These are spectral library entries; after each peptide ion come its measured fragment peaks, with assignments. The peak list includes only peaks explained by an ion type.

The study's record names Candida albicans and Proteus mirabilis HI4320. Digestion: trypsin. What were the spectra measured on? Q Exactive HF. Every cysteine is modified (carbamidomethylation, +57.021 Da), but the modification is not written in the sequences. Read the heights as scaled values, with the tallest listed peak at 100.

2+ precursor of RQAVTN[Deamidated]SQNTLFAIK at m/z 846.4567
<peaks>
120.081|82 "immonium F"
129.102|51 "y1-H2O"
130.086|48 "y1-NH3"
147.113|73 "y1"
191.117|17 "internal FA-CO"
198.087|13 "internal SQ-H2O"
216.097|19 "internal SQ"
219.113|32 "internal FA"
243.109|6 "internal QN"
260.197|49 "y2"
261.158|13 "internal LF"
331.234|32 "y3"
332.197|8 "internal LFA"
356.199|7 "b3"
455.271|34 "b4"
478.303|29 "y4"
542.261|24 "b10-H2O++"
551.266|27 "b10++"
556.318|23 "b5"
654.320|10 "b6-NH3"
671.346|100 "b6"
758.382|12 "b7"
886.426|19 "b8"
1000.478|16 "b9"
1083.514|18 "b10-H2O"
1101.515|20 "b10"
1186.611|11 "a11"
1214.594|17 "b11"
1333.676|10 "a12"
1361.667|16 "b12"
1404.718|17 "a13"
1432.701|14 "b13"
</peaks>
Match probability: 99%